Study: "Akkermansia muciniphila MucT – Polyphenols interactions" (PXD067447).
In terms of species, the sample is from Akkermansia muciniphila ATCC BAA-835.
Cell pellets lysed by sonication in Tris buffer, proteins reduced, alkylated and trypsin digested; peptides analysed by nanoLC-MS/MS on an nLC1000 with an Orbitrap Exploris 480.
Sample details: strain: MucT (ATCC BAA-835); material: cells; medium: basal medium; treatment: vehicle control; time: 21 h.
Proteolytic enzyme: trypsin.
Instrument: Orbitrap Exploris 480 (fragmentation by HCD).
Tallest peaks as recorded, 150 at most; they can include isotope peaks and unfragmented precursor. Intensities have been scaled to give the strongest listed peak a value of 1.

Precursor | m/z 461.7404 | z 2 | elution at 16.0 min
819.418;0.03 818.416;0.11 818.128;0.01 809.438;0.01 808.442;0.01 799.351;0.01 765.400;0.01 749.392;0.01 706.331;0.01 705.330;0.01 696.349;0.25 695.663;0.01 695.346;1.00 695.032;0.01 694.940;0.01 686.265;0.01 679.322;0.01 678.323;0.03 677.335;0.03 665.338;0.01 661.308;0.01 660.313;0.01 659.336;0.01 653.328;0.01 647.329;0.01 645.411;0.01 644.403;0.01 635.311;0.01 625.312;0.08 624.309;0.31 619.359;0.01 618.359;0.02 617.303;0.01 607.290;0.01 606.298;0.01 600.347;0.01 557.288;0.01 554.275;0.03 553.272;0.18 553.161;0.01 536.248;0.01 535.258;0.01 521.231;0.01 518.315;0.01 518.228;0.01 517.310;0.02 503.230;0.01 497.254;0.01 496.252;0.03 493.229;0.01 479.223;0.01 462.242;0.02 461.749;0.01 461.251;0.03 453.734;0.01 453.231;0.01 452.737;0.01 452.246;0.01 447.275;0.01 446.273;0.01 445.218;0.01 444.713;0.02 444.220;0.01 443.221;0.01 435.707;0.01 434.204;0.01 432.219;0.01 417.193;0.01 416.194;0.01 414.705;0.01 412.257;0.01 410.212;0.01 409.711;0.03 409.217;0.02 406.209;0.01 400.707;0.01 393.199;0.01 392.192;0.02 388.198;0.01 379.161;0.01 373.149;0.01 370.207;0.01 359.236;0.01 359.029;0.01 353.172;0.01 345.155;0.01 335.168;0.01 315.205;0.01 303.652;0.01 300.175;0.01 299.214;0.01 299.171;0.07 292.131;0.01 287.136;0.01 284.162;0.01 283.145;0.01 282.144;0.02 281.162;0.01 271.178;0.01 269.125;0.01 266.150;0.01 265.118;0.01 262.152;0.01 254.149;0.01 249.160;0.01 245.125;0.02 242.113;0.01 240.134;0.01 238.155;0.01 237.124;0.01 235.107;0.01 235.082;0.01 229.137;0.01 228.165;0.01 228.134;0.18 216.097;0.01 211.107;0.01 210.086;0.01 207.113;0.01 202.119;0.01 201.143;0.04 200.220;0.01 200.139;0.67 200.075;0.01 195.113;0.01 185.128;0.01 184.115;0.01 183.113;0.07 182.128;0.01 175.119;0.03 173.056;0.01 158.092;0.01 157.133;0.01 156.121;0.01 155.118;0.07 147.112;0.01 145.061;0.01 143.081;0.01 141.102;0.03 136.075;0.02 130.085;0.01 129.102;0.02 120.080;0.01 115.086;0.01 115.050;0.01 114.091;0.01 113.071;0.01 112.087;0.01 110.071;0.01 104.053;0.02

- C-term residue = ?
  That is arginine (R).

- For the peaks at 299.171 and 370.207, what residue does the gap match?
  The two peaks differ by 71.036; this matches alanine (A), residue mass 71.037.

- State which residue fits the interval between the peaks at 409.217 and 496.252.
  The residue matching the gap of 87.035 is serine (S), residue mass 87.032.

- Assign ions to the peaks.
  R-17 immonium 112.087, internal AA-28 115.086, F immonium 120.080, internal AA 143.081, internal GS 145.061, internal IA-28 157.133, y1-17 158.092, y1 175.119, internal IA 185.128, a2 200.139, a2+i 201.143, internal SF-28 207.113, b2-17 211.107, internal AGS 216.097, b2 228.134, b2+i 229.137, internal SF 235.107, y2-17 245.125, y2 262.152, a3 271.178, b3-18 281.162, b3-17 282.144, b3-17+i 283.145, internal AAGS 287.136, internal GSF 292.131, b3 299.171, b3+i 300.175, y6-18(2+) 303.652, b4 370.207, internal GSFS 379.161, y3-17 392.192, y3-17+i 393.199, y3 409.217, p-18(2+) 452.737, p-17(2+) 453.231, p-17(2+)+i 453.734, y4-17 479.223, y4 496.252, y4+i 497.254, y5-18 535.258, y5-17 536.248, y5 553.272, y5+i 554.275, y6-18 606.298, y6 624.309, y6+i 625.312, y7-18 677.335, y7-17 678.323, y7-17+i 679.322, y7 695.346, y7+i 696.349

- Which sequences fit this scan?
  1) NIAAGSFSR, probability 99%

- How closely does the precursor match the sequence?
  Calculated m/z 461.7407 implies an error of -0.6 ppm.